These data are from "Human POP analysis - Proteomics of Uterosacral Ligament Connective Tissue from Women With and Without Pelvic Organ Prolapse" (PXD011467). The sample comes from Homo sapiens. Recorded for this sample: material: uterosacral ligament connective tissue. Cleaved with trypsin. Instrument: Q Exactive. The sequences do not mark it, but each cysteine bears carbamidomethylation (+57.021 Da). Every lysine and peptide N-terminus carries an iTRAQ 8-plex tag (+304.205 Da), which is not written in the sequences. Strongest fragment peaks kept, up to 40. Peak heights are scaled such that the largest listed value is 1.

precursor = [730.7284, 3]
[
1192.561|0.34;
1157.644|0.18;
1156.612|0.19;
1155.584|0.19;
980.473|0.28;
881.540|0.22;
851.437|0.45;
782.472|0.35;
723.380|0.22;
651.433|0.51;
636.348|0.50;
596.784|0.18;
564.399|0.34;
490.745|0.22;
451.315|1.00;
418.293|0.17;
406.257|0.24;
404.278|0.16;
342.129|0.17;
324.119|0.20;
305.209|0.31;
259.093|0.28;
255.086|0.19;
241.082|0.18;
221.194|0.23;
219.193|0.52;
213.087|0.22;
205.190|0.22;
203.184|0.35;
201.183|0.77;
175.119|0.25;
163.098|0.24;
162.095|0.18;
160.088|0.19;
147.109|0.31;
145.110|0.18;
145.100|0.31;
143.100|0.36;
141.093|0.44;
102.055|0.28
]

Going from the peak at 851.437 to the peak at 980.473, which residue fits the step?
The spacing of 129.036 matches glutamate (E), whose residue mass is 129.043.

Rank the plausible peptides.
TTESQEETVVMSLK
Estimated confidence: secure

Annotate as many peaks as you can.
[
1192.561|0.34 b8-18;
1157.644|0.18 unassigned;
1156.612|0.19 unassigned;
1155.584|0.19 unassigned;
980.473|0.28 b6;
881.540|0.22 y5;
851.437|0.45 b5;
782.472|0.35 y4;
723.380|0.22 b4;
651.433|0.51 y3;
636.348|0.50 b3;
596.784|0.18 unassigned;
564.399|0.34 y2;
490.745|0.22 unassigned;
451.315|1.00 y1;
418.293|0.17 unassigned;
406.257|0.24 b1;
404.278|0.16 unassigned;
342.129|0.17 unassigned;
324.119|0.20 unassigned;
305.209|0.31 intact tag;
259.093|0.28 unassigned;
255.086|0.19 unassigned;
241.082|0.18 unassigned;
221.194|0.23 unassigned;
219.193|0.52 unassigned;
213.087|0.22 unassigned;
205.190|0.22 unassigned;
203.184|0.35 unassigned;
201.183|0.77 unassigned;
175.119|0.25 unassigned;
163.098|0.24 unassigned;
162.095|0.18 unassigned;
160.088|0.19 unassigned;
147.109|0.31 unassigned;
145.110|0.18 unassigned;
145.100|0.31 unassigned;
143.100|0.36 unassigned;
141.093|0.44 unassigned;
102.055|0.28 imm(E)
]

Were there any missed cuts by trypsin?
None present.